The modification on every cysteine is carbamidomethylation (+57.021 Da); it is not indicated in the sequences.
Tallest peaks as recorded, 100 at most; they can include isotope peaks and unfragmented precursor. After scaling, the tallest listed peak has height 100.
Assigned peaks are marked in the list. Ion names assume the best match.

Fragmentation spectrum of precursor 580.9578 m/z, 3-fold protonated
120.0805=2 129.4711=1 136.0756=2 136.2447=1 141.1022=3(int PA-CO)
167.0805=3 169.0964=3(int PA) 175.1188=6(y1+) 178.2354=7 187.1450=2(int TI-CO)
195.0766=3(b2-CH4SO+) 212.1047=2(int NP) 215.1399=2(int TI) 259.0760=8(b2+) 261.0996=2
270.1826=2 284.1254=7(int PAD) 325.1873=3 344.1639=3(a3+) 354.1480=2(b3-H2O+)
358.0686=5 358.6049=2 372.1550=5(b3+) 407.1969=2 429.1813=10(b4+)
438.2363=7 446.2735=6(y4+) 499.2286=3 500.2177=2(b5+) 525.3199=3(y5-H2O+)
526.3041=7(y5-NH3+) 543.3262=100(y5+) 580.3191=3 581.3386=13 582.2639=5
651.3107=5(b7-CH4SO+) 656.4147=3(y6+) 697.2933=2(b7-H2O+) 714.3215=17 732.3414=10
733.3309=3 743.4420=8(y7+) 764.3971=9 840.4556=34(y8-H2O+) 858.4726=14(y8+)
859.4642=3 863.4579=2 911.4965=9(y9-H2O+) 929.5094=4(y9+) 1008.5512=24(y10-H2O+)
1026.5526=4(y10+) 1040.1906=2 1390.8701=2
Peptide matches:
- [Gln->pyro-Glu]-QM[Oxidation]LGATNPADSLPGTIR, probability 0.99
Modifications: cyclisation to pyroglutamate on the N-terminus and oxidation on M2; Chemical formula: C73H121N21O26S; Mass error: +0.2 ppm; Intensity explained: 72%; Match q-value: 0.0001; Residues whose order the peaks leave open: Q1-M2, T6-N7, G14-I16

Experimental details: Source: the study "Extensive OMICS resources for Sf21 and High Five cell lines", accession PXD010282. Species in the dataset: Spodoptera frugiperda and Trichoplusia ni. Conditions of this sample: strain: High Five; material: cells; extract: tryptic peptides, high pH reversed-phase prefractionated; method: MaxQuant Andromeda peak list, HCD FTMS. The protease used was trypsin. Fragment m/z values are singly charged equivalents where a charge could be assigned, and as recorded otherwise.